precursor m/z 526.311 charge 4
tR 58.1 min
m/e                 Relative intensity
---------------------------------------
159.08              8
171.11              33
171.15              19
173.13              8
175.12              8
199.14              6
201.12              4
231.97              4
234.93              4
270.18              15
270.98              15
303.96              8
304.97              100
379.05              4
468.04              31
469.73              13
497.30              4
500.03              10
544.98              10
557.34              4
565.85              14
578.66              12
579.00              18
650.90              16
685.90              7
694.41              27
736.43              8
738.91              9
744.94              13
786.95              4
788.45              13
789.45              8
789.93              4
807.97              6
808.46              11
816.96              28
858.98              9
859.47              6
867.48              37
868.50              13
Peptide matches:
  VAVVTGSTSGIGFAIARRLAR, high
Mods: none | Formula: C92H160N30O26 | Monoisotopic mass: 2101.2120 Da | Explained intensity: 58% | Backbone bonds with an ion: 10 of 20 | Protein match: Dehydrogenase/reductase SDR family member 2, mitochondrial (DHRS2, Q13268) | Residues: 38-58 | Precursor neutral mass: 2101.215 Da
Assignments:
159.08 internal TG
171.11 b2
171.15 internal VV-CO
173.13 internal VT-CO
175.12 y1
199.14 internal VV
201.12 internal VT
270.18 b3
544.98 y16+++
557.34 y10-NH3++
565.85 y10++
578.66 y17+++
579.00 y17+++ isotope
650.90 y12++
685.90 y13-NH3++
694.41 y13++
736.43 y14-NH3++
744.94 y14++
788.45 y15++
807.97 y16-H2O++
808.46 y16-NH3++
816.96 y16++
858.98 y17-NH3++
867.48 y17++

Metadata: Sampled organism(s): Homo sapiens. Conditions of this sample: material: urine; method: MStern blot, Q Exactive, 75 min gradient, DDA. Enzyme used for proteolysis: trypsin. Note that fragmentation was by HCD.